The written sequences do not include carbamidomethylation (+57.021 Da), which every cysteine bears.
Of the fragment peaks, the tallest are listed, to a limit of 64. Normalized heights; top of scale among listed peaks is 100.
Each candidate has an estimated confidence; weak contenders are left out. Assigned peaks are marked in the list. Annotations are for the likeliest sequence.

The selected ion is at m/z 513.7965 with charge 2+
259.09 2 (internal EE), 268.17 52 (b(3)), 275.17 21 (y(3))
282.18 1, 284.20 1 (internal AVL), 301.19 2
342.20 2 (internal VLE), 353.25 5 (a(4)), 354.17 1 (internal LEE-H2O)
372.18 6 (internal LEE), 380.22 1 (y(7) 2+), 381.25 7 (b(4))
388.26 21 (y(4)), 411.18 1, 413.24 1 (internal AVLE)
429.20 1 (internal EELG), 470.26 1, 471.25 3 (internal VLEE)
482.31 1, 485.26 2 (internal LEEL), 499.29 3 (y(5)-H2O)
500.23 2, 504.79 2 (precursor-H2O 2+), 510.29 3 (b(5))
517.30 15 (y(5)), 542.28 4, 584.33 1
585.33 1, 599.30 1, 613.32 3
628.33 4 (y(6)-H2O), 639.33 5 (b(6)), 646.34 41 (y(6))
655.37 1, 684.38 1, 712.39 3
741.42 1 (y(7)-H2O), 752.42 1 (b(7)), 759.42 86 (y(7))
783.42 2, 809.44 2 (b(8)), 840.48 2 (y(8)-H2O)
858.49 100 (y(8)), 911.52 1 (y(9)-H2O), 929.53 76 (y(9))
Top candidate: PAVLEELGAK (confidence 99%)
Modified residues: none
Theoretical neutral mass: 1025.5757 Da
Bonds covered: 8 of 9
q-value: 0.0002
Organism: Myxococcus xanthus
Specificity: one end was not made by the enzyme
Order not fixed by the main ion series: A9-K10

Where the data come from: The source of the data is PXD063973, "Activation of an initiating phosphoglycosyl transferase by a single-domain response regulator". Species of origin: Myxococcus xanthus DK 1622. Protease: trypsin. Note that the data were acquired on Orbitrap Exploris 480 with HCD fragmentation.